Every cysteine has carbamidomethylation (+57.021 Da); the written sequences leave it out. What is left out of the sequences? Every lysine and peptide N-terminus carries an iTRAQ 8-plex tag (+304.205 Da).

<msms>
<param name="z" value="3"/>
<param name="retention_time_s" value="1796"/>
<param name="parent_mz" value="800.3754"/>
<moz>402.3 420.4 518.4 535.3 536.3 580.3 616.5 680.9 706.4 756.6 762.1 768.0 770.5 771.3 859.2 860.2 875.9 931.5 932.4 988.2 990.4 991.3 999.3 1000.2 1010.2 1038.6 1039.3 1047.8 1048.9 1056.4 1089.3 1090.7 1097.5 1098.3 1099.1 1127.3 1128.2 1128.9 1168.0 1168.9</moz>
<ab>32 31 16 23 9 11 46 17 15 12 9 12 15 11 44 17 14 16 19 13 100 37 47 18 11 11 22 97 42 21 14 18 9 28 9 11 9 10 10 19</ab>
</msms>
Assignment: DTQGFGEESREPSTGDNIR (90%)
Formula: C91[13C]7H155N30[15N]O39
Intensity explained: 40%
Bonds covered: 6 of 18
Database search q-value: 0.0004
Neutral mass: 2398.104 Da
Residues whose order the peaks leave open: T2-Q3, G4-E7, S9-E11, P12-D16, N17-R19
Ions assigned: 402.3 y(3); 859.2 y(8); 616.5 y(11)²⁺; 680.9 y(12)²⁺; 875.9 y(16)²⁺; 990.4 y(18)²⁺; 420.4 b(1); 999.3 b(16)²⁺; 706.4 b(4) or b(10)²⁺; 762.1 b(11)-H2O²⁺ or y(7); 860.2 y(8) iso1

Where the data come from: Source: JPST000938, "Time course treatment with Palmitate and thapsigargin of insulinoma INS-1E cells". Origin (species): Rattus rattus. Sample conditions: material: INS-1E insulinoma cells; strain: INS-1E. Enzyme: trypsin. Acquisition details: instrument LTQ Orbitrap Velos, fragmentation CID. The fragment scans are low resolution (about ±0.5 m/z).